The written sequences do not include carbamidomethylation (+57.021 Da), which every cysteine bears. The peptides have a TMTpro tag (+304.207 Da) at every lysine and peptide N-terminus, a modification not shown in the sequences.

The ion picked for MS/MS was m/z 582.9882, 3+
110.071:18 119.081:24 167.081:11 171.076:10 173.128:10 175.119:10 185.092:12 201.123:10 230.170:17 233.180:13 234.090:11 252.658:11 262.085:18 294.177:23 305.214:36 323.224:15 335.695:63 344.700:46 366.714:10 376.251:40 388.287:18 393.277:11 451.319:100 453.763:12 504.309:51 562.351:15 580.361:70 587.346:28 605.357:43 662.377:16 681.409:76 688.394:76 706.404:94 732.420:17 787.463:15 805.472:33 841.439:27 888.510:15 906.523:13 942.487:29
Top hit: AQTTVTCTEK (confident)
Modified residues: only the fixed ones
Theoretical neutral mass: 1745.9479 Da
Matched intensity: 69%
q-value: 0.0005
Protein match: Complement factor H-related protein 3 (CFHR3, Q02985)
Annotation:
451.319	y1
580.361	y2
681.409	y3
841.439	y4
942.487	y5
376.251	b1
504.309	b2
605.357	b3
706.404	b4
805.472	b5
906.523	b6
562.351	y2-18
587.346	b3-18
688.394	b4-18
787.463	b5-18
888.510	b6-18
173.128	int TV-28
201.123	int TV
234.090	int TC-28
262.085	int TC
305.214	tag ion

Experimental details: Source species: Homo sapiens. The protease used was trypsin. The mass spectrometer used was Orbitrap Exploris 480, with HCD as the fragmentation method.